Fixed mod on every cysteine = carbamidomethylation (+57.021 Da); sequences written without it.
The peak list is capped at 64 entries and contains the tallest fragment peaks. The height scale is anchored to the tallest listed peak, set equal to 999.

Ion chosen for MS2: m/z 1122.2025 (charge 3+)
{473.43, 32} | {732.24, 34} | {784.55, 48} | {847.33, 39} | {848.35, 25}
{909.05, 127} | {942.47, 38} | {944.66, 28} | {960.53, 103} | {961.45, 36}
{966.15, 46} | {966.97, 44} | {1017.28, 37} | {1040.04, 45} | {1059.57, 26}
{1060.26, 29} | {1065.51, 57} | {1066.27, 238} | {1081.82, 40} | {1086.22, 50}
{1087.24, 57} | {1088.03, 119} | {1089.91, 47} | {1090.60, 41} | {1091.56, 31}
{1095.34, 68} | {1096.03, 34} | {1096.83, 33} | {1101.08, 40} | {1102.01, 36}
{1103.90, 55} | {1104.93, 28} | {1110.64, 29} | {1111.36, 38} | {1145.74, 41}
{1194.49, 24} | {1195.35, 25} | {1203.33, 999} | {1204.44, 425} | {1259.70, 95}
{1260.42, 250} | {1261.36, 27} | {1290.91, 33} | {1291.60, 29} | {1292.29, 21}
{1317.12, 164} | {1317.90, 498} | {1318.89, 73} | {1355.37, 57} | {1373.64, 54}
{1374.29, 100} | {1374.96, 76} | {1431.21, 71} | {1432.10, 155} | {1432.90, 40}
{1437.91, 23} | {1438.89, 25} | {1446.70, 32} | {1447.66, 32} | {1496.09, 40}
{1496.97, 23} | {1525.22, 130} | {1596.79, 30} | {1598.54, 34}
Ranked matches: {"VAFGEDIDLPETFDAREQWSNCPTIGQIR": "very likely"}
Precursor mass error: +0.8 ppm | Intensity explained: 34% | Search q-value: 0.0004 | Source protein: Cathepsin B (Ctsb, P10605) | Residues: 72-100 | Order taken from the database: V1-E5, P10-F13, D14-W19, S20-C22, P23-I25, G26-R29
Interpreted peaks:
- y4, 473.43
- b7, 732.24
- y7, 784.55
- b8, 847.33
- b8 13C, 848.35
- b9-H2O, 942.47
- b9, 960.53
- b9 13C, 961.45
- y16^2, 966.15
- b19^2, 1110.64
- y20^2, 1203.33
- y21^2, 1259.70
- y22^2, 1317.12
- y23^2, 1373.64
- y24^2, 1431.21
- b25^2, 1446.70

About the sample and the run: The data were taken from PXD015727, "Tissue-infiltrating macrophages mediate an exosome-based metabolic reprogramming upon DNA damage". Organism of origin: Mus musculus. Conditions of this sample: run type: fraction series; material: bone marrow-derived macrophage conditioned medium; medium: serum-free medium; time: 24 hours culture; extract: SDS-PAGE gel slices, in-gel trypsin digest. The protein sample was treated with trypsin for digestion. Instrument: LTQ Orbitrap. Expect fragment mass errors of up to 0.5 m/z.